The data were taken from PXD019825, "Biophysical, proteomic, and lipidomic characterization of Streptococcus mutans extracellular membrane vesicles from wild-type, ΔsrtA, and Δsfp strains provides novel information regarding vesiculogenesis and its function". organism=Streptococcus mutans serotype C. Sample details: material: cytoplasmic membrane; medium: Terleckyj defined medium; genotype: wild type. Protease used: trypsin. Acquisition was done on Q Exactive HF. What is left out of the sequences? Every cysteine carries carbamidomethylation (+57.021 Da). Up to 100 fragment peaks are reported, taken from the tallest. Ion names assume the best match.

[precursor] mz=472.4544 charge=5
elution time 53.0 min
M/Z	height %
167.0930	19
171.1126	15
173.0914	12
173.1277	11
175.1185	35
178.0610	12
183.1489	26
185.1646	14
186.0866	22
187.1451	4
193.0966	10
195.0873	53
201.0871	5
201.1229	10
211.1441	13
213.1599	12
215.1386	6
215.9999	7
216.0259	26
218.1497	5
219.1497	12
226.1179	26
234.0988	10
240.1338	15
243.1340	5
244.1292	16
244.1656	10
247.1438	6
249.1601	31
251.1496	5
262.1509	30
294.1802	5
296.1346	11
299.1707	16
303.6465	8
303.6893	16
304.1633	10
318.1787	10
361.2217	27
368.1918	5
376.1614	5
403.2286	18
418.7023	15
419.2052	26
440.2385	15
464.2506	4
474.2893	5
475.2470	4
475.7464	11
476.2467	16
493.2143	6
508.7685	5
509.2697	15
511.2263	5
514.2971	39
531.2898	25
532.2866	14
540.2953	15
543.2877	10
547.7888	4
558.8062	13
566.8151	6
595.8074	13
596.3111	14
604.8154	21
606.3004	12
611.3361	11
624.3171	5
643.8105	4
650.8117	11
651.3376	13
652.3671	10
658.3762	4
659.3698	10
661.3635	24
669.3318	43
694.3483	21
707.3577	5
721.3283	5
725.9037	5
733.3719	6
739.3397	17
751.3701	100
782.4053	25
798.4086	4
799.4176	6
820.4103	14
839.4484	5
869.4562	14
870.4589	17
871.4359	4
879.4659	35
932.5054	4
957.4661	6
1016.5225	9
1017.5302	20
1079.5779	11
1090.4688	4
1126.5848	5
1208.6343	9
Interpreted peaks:
175.1185,y1 +R
304.1633,y2 +E
403.2286,y3 +V
531.2898,y4 +Q
694.3483,y5 +Y
751.3701,y6 +G
879.4659,y7 +K
440.2385,y7(2+)
1079.5779,y9 +SI
540.2953,y9(2+)
1208.6343,y10 +E
604.8154,y10(2+)
661.3635,y11(2+) +L
839.4484,y14(2+) +LDK
171.1126,b2 +GL
733.3719,y6-H2O
595.8074,y10-H2O(2+)
596.3111,y10-NH3(2+)
566.8151,b12-H2O(2+)
296.1346,internal GHT
Best match: GLGHTGGTLDKLESIKGYQVER 0.99
Modified residues: none
Formula: C102H168N30O34
Cleavages seen: 12 of 21
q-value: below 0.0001
Source protein: Pyrimidine-nucleoside phosphorylase (IGS65_002650, A0AAX1K3S3)
Residues: 113-134
Precursor neutral mass: 2357.236 Da
Order taken from the database: G1-L2, G3-T8, L9-K11, S14-I15
Probable co-eluting peptide: NAIVFAFHPAAQK [z=3] - b2 186.0866, b3 299.1707, y5 514.2971, y8 869.4562, y9 1016.5225